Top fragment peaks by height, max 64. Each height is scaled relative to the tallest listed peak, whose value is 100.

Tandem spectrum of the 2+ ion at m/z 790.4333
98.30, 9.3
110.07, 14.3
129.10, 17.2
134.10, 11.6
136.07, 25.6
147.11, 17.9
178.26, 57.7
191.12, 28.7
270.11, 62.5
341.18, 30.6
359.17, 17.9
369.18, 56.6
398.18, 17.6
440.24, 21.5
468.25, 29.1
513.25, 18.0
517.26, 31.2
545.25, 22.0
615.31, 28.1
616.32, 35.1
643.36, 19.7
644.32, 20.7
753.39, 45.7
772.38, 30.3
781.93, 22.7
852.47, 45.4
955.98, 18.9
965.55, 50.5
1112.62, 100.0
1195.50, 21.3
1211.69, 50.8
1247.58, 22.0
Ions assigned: {"y1": 147.11, "y6": 753.39, "y7": 852.47, "y8": 965.55, "y9": 1112.62, "y10": 1211.69, "b3": 270.11, "b4": 369.18, "b5": 468.25, "b6": 615.31, "y1-H2O": 129.10, "a4": 341.18, "precursor-NH3++": 781.93, "immonium H": 110.07}
Proposed peptide: PGDVVFIVSERPHK - 99%
Mods: none
Formula: C72H114N20O20
Monoisotopic mass: 1578.8518 Da
Mass error: +0.1 ppm
Intensity explained: 57%
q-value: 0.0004
Termini: one end was not made by the enzyme

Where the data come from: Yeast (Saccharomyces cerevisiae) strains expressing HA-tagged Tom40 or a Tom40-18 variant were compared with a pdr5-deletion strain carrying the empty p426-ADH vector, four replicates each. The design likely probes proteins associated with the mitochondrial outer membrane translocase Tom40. The sample: organism: Saccharomyces cerevisiae. Digested with trypsin. Note that fragmentation was by HCD.